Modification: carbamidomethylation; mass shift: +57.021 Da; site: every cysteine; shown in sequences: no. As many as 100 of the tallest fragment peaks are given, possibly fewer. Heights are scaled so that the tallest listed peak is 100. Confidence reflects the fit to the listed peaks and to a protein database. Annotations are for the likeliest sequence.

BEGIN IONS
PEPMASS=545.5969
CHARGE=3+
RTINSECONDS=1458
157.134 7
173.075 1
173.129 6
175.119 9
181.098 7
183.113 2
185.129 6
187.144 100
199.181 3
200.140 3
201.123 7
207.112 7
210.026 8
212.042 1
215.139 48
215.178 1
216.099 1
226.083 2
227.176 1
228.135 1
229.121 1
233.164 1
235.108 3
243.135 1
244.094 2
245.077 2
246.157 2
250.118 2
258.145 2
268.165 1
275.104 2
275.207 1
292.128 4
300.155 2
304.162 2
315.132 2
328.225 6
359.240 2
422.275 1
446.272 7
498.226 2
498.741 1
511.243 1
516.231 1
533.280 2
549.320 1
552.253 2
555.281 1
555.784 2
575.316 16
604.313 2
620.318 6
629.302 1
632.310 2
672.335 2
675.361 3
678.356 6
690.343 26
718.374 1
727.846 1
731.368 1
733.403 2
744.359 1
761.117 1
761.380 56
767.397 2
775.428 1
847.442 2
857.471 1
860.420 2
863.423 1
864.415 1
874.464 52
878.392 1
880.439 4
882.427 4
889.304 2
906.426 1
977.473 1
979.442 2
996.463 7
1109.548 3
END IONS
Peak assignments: y2 +KK = 275.207 | y3 +F = 422.275 | y6 +DET = 767.397 | y7 +D = 882.427 | y8 +N = 996.463 | y8^2 = 498.741 | y9 +I = 1109.548 | y9^2 = 555.281 | y11^2 +SF = 672.335 | b2 +YQ = 292.128 | y7-H2O = 864.415 | y8-NH3 = 979.442 | y12-NH3^2 = 727.846 | b2-NH3 = 275.104
Putative peptide: YQSFINDDETFKK
Chance of being right: 90%
Calculated monoisotopic mass: 1633.7624 Da; Precursor mass error: +4.0 ppm; Backbone bonds with an ion: 7 of 12; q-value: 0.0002; Precursor neutral mass: 1633.769 Da

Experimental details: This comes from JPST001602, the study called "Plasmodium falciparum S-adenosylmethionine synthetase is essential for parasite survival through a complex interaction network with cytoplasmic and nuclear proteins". Proteins were subjected to digestion with trypsin. MS/MS fragmentation: HCD.